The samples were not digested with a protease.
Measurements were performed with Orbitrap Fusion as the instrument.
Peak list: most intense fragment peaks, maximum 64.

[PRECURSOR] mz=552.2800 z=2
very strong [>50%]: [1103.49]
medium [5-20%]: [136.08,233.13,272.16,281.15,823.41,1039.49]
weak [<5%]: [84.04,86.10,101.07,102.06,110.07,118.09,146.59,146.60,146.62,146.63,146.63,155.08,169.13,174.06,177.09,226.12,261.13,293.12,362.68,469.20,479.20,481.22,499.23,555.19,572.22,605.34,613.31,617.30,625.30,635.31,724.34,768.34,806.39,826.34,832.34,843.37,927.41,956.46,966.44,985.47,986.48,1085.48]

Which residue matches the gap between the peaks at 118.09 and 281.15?
That is a gap of 163.06, so it matches tyrosine (Y) (residue mass 163.06).

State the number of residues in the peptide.
Number of residues: 9.

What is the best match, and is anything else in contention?
QQQNPQVYV
Estimated confidence: 98%
Other contenders: none

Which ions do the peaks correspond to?
imm. Q-NH3 84.04, a1 101.07, y1 118.09, imm. Y 136.08, y2 281.15, b4-H2O 481.22, b4 499.23, y5 605.34, b6 724.34, b7-NH3 806.39, b7 823.41, b8 986.48

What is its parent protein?
Protein PRRC2C (PRRC2C, Q9Y520), residues 2371 to 2379.

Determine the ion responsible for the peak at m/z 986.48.
The m/z 986.48 peak is b8, meaning the first 8 residues (QQQNPQVY), charge 1+.

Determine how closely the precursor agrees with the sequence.
From the calculated m/z, 552.2776, an error of +4.3 ppm follows.